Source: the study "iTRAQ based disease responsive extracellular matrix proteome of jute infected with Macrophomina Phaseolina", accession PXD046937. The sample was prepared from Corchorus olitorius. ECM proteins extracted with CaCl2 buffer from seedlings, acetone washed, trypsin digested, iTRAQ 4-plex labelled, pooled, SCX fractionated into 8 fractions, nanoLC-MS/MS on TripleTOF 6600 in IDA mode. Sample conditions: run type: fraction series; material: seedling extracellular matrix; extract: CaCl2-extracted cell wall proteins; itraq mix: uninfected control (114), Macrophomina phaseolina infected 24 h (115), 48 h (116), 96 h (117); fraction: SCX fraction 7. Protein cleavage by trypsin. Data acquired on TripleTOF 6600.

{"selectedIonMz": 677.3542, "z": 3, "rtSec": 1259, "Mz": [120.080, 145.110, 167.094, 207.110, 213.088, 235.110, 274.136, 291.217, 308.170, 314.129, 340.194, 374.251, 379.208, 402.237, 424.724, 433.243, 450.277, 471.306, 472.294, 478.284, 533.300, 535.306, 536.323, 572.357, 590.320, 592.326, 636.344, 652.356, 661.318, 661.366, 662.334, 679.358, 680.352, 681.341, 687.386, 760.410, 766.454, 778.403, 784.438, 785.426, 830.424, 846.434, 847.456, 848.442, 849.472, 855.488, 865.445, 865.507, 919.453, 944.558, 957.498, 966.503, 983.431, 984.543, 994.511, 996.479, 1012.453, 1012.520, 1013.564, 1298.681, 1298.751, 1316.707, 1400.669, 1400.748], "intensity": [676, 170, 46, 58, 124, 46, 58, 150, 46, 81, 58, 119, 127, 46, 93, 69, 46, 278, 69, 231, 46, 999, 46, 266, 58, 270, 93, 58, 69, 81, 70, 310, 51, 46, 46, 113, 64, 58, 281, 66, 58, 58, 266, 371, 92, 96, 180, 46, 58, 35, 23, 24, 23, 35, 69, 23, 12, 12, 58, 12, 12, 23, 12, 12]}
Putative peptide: [iTRAQ4plex]-YAVNSVSFVAPDTPM[Oxidation]K[iTRAQ4plex] (prob. 0.99)
Modified residues: an iTRAQ 4-plex tag on the N-terminus, oxidation on M15 and an iTRAQ 4-plex tag on K16 | Formula: C86[13C]6H144N20[15N]2O27S | Theoretical neutral mass: 2029.0434 Da | Error: -1.3 ppm | Share of listed intensity explained: 82% | Bond coverage: 13 of 15 | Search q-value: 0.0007 | Stretches of unproven order: P11-D12, P14-M15
Assignments: 535.306 y3, 120.080 immonium F, 848.442 y6, 679.358 b5, 784.438 y6-CH4SO, 471.306 y3-CH4SO, 592.326 b4, 847.456 b7-H2O, 572.357 y4-CH4SO, 478.284 b3, 865.445 b7, 145.110 tag ion, 291.217 y1, 379.208 b2, 213.088 int(PD), 374.251 y2-CH4SO, 760.410 b6-H2O, 424.724 y6 2+, 636.344 y4, 661.366 b5-H2O, 662.334 b5-NH3, 433.243 int(VSFV), 994.511 b8-H2O, 778.403 b6, 207.110 int(SF-CO), 274.136 int(SVS), 830.424 y6-H2O, 919.453 y7, 680.352 b5 iso1, 235.110 int(SF), 308.170 b1, 450.277 a3, 687.386 y5-CH4SO, 984.543 a8, 1012.520 b8